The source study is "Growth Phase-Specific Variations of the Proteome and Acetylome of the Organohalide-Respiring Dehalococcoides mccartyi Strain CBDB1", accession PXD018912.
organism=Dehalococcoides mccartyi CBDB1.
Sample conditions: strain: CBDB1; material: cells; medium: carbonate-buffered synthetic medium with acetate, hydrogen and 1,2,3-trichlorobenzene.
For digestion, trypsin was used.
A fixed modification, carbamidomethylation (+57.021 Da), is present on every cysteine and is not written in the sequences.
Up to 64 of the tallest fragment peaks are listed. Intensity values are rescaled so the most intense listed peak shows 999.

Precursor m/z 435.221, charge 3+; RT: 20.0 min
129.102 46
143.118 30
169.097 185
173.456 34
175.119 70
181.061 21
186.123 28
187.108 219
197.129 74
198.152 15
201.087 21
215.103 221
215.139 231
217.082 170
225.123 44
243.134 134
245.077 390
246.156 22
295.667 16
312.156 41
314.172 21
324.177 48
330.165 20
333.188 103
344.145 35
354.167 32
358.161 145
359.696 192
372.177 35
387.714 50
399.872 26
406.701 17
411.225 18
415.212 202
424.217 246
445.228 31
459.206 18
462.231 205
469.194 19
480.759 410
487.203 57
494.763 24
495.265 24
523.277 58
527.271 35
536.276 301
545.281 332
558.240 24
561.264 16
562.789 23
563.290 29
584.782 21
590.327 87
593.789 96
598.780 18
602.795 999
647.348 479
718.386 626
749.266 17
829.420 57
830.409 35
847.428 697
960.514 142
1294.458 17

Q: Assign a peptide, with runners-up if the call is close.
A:
1) VDEIEAGKESAR (0.99)

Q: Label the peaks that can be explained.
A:
- y1, 175.119
- y2, 246.156
- y3, 333.188
- y4, 462.231
- y5, 590.327
- y5++, 295.667
- y6, 647.348
- y6++, 324.177
- y7, 718.386
- y7++, 359.696
- y8, 847.428
- y8++, 424.217
- y9, 960.514
- y9++, 480.759
- y10++, 545.281
- y11++, 602.795
- b2, 215.103
- b3, 344.145
- y8-H2O, 829.420
- y8-NH3, 830.409
- y8-H2O++, 415.212
- y10-H2O++, 536.276
- y11-H2O++, 593.789
- a2, 187.108
- int(GK), 186.123
- int(EA), 201.087
- int(EI-CO), 215.139
- int(ES), 217.082
- int(EI-H2O), 225.123
- int(EI), 243.134
- int(DE), 245.077
- int(IEA), 314.172
- int(EIE-H2O), 354.167
- int(DEI), 358.161
- int(EIE), 372.177
- int(DEIE), 487.203

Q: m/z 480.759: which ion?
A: m/z 480.759, ion y9++, the last 9 residues (IEAGKESAR), charge 2+.

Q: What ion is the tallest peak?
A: The ion y11++ accounts for m/z 602.795: the last 11 residues (DEIEAGKESAR), charge 2+.

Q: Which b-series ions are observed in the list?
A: b2 and b3.